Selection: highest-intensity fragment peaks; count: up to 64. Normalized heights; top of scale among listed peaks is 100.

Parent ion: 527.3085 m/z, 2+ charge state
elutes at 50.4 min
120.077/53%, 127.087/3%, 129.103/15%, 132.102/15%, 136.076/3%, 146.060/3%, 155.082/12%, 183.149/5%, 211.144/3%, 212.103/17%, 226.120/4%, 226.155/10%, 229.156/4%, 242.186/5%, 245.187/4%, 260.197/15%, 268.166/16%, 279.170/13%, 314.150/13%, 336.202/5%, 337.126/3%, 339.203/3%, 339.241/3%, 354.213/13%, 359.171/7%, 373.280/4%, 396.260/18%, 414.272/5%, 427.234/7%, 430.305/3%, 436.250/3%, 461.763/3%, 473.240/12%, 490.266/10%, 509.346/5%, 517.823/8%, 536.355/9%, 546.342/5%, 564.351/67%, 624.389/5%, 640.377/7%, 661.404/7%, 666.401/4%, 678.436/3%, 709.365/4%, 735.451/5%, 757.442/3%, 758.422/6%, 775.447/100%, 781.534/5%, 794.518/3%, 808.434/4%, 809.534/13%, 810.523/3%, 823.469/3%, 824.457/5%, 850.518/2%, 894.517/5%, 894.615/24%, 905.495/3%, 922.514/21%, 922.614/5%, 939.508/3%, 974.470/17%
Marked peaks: y(1) at 132.102, y(2) at 279.170, y(4) at 490.266, b(2) at 226.155, b(3) at 354.213, b(5) at 564.351, b(6) at 661.404, b(7) at 775.447, b(8) at 922.514, b(8)^2 at 461.763, y(4)-17 at 473.240, b(3)-18 at 336.202, b(5)-18 at 546.342, b(7)-18 at 757.442, b(7)-17 at 758.422, b(8)-17 at 905.495, a(5) at 536.355, a(8) at 894.517, int. PI-28 at 183.149, int. PI at 211.144, int. PN at 212.103, int. PQ at 226.120, int. QPI at 339.203, int. PNF at 359.171
Peptide call: KPQPIPNFL 99%
Mods: none
Formula: C51H80N12O12
Monoisotopic mass: 1052.6019 Da
Mass error: +0.6 ppm
Matched intensity: 52%
Bonds covered: 6 of 8
Source protein: Separin (ESPL1, Q14674)
Taxon: Homo sapiens
Order not shown by the fragments: K1-P2, P4-I5

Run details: The material is from Homo sapiens. Conditions of this sample: strain: C1R.B*07:02; material: B-lymphoblastoid cells; genotype: transfected with HLA-B*07:02; treatment: uninfected; extract: HLA class I peptides immunopurified with W6/32 antibody; fraction: pool 4. Take into account that no protease digestion was applied to these peptides. The mass spectrometer used for acquisition was Q Exactive.